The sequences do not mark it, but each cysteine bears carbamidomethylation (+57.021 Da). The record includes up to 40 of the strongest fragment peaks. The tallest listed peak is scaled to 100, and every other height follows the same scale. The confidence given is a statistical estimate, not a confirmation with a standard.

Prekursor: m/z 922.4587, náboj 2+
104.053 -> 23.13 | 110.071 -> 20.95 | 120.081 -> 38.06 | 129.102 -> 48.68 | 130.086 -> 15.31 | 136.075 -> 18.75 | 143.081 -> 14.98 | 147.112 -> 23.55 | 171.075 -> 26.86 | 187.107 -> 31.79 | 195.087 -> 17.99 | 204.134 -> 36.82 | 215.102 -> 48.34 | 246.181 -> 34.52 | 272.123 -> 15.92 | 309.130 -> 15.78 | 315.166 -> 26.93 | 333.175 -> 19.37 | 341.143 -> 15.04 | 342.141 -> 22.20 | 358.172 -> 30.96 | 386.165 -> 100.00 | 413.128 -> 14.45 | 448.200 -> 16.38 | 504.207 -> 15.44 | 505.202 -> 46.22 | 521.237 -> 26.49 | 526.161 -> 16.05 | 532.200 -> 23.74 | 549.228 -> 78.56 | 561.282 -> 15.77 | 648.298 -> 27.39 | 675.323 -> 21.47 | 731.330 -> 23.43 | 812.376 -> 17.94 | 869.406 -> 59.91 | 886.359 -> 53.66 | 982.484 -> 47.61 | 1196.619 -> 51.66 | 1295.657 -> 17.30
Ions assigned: immonium H 110.071, y1-H2O+ 129.102, y1-NH3+ 130.086, immonium Y 136.075, y1+ 147.112, a2+ 187.107, GH internal 195.087, y2+ 204.134, b2+ 215.102, b3+ 272.123, GHN internal 309.130, y3-H2O+ 315.166, y3+ 333.175, a4+ 358.172, b4+ 386.165, a5+ 521.237, b5-NH3+ 532.200, b5+ 549.228, b6+ 648.298, b7-H2O+ 731.330, b15-NH3++ 812.376, y11+ 1196.619
Candidates, best first: {"(+26)-TSGNYVTVIGHNLEEGK": "high, 85%", "something else": "very low, 15%"}
Mods: an acetaldehyde adduct on the N-terminus; Theoretical neutral mass: 1842.9112 Da; Bond coverage: 8 of 16; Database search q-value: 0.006; Protein match: Ribosomal 60S subunit protein L2B (DASC09_063810, A0AAV5QVW7); Residues: 129-145; Neutral mass: 1842.903 Da

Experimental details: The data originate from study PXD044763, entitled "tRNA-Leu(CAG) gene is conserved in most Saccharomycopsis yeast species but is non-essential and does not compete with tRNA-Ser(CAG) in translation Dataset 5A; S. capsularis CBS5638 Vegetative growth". This one is from Saccharomycopsis capsularis. The sample: strain: CBS5638; material: cells; time: 3 days (vegetative growth); medium: YPD agar. Proteolysis was carried out with trypsin. For these measurements the instrument was Q Exactive and fragmentation was done by HCD.